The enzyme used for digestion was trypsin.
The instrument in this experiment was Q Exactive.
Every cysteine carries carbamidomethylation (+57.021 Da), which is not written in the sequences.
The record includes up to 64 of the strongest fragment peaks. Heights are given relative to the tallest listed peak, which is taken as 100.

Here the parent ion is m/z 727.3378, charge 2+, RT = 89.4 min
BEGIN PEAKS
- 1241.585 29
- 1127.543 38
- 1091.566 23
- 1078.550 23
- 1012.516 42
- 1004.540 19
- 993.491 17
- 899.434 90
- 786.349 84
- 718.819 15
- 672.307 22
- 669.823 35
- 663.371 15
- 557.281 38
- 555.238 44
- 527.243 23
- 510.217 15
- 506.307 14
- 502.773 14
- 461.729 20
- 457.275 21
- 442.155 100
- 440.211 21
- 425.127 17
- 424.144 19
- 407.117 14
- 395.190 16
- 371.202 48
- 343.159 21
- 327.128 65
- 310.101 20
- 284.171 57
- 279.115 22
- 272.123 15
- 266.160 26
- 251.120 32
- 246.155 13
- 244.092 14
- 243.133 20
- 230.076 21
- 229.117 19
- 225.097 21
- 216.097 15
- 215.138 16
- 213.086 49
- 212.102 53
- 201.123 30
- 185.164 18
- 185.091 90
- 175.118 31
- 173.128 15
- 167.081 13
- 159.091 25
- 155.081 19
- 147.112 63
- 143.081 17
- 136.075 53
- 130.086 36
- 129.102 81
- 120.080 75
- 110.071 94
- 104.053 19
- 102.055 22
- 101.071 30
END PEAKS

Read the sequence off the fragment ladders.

Precursor: m/z 727.3378; charge: 2+; neutral mass: 1452.661 Da.

y series, C-terminal end first, starting from the mass of water plus a proton (19.018):
y1 147.112: +128.094 = K
y2 284.171: +137.059 = H
y3 371.202: +87.031 = S
y4 557.281: +186.079 = W
y5 672.307: +115.026 = D
y6 786.349: +114.042 = N
y7 899.434: +113.085 = L/I
y8 1012.516: +113.082 = L/I
y9 1127.543: +115.027 = D
y10 1241.585: +114.042 = N
How far from the last y ion to MH+? 212.08 = a gap that may be D + P (this step gives no order)

The b series goes from the N-terminus, and its starting value is a proton (1.007):
b2 213.086: +212.079 = a gap that may be D + P (this step gives no order)
b3 327.128: +114.042 = N
b4 442.155: +115.027 = D
b5 555.238: +113.083 = L/I

So far the sequence reads (212.079 Da)NDLLNDWSHK, with masses in place of the unread parts. L stands for leucine or isoleucine, which have the same mass.

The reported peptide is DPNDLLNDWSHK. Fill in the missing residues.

DP weighs 212.080, for the gap of 212.079.
Its calculated mass is 1452.663 Da, and the precursor gives 1452.661.

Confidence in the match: 0.99
Assigned peaks:
  442.155 b4
  110.071 imm H
  899.434 y7
  185.091 a2
  786.349 y6
  129.102 y1-H2O
  327.128 b3
  147.112 y1
  284.171 y2
  212.102 int(PN)
  213.086 b2
  371.202 y3
  555.238 b5
  1012.516 y8
  557.281 y4
  1127.543 y9
  130.086 y1-NH3
  669.823 y11++
  201.123 int(DL-CO)
  1241.585 y10
  266.160 y2-H2O
  159.091 imm W
  527.243 a5
  672.307 y5
  230.076 int(ND)
  440.211 int(PNDL)
  225.097 int(SH)
  343.159 int(NDL)
  310.101 b3-NH3
  424.144 b4-H2O
  229.117 int(DL)
  425.127 b4-NH3
  718.819 parent-NH3++